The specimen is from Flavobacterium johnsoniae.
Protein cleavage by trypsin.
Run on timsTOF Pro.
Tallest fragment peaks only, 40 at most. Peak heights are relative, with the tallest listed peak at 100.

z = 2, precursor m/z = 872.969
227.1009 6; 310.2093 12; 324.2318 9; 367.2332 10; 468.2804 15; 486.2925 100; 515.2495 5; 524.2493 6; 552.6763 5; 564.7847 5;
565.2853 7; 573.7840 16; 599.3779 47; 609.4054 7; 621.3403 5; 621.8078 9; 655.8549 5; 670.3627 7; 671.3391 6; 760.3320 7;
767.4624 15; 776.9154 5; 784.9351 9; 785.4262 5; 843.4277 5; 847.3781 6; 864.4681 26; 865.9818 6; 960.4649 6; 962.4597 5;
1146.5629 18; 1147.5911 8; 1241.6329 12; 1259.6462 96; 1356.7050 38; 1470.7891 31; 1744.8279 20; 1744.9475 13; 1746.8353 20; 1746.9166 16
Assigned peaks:
486.2925	y5
599.3779	y6 +L
847.3781	b8
960.4649	b9 +L
524.2493	b10^2+ +S
1146.5629	b11 +V
573.7840	b11^2+
1259.6462	b12 +L
1356.7050	b13 +P
784.9351	b15^2+ +IV
468.2804	y5-H2O
767.4624	y8-H2O
515.2495	b10-H2O^2+
564.7847	b11-H2O^2+
1241.6329	b12-H2O
621.8078	b12-NH3^2+
864.4681	precursor-NH3^2+
367.2332	PIVG internal
565.2853	b11-H2O^2+ isotope
Peptide call: TADEKNTSLSVLPIVGT, probability 99%
Mods: none
Chemical formula: C75H129N19O28
Share of listed intensity explained: 69%
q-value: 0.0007
Measured neutral mass: 1743.923 Da
Specificity: one end was not made by the enzyme